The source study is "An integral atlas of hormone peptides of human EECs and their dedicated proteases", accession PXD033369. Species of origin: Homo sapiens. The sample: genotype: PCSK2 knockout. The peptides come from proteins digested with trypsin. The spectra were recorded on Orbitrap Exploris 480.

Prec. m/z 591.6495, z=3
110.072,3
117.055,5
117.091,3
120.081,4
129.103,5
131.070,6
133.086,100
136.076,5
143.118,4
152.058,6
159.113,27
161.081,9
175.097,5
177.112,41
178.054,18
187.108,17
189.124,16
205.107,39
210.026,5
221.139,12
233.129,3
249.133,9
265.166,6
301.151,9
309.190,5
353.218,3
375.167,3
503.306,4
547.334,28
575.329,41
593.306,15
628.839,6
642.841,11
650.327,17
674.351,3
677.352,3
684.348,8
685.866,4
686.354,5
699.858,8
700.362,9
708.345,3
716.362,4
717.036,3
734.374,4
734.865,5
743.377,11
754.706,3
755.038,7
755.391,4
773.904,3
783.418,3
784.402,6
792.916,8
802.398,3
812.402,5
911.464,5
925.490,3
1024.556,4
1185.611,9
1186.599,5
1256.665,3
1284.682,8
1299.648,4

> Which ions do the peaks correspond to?
136.076 [imm(Y)], 159.113 [a2+], 187.108 [b2+], 189.124 [y2+], 301.151 [b3+], 375.167 [int NPY], 628.839 [b11++], 674.351 [b6+], 677.352 [b12-H2O++], 686.354 [b12++], 734.374 [b13-H2O++], 734.865 [b13-NH3++], 743.377 [b13++], 784.402 [b7-H2O+], 792.916 [b14++], 1256.665 [b11+]

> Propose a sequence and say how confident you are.
SVNPYLQGQRLDNVVA (99%)

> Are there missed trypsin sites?
Count: 1. Location: after R10.

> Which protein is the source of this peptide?
Neuroendocrine protein 7B2 (SCG5, P05408), residues 182 to 197.

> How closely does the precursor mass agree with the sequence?
Compared with the calculated m/z (591.6478), the error amounts to +2.8 ppm.

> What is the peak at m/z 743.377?
m/z: 743.377 | Ion: b13++ | Description: the first 13 residues (SVNPYLQGQRLDN), charge 2+